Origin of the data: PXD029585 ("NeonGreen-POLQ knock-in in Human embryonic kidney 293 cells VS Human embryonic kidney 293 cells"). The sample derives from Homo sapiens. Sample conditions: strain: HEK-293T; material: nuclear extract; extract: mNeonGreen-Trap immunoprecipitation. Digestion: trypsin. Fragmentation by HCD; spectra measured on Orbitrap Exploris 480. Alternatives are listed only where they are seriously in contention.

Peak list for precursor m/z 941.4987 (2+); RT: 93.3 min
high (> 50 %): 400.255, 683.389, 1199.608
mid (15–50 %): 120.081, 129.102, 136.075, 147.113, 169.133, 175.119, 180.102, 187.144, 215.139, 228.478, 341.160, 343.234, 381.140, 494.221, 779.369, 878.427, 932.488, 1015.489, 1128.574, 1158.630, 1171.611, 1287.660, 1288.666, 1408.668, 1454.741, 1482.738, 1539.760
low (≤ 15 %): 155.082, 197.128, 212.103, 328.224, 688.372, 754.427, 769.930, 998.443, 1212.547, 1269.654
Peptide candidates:
* [+42.0106]-TAELREAMALAPWGPVK (confidence 99%)
Modified residues: acetylation on the N-terminus
Calculated mass: 1880.9819 Da
Mass error: +0.5 ppm
Intensity explained: 57%
Cleavages seen: 7 of 16
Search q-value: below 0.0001
Observed mass: 1880.983 Da
Peaks accounted for:
- y1, 147.113
- y3, 343.234
- y4, 400.255
- y6, 683.389
- y7, 754.427
- y14++, 769.930
- b9, 1015.489
- b10, 1128.574
- b11, 1199.608
- b13, 1482.738
- b14, 1539.760
- y1-H2O, 129.102
- a11, 1171.611
- a13, 1454.741
- parent-H2O++, 932.488
- int GP, 155.082
- int PV-CO, 169.133
- int PV, 197.128
- int PWG, 341.160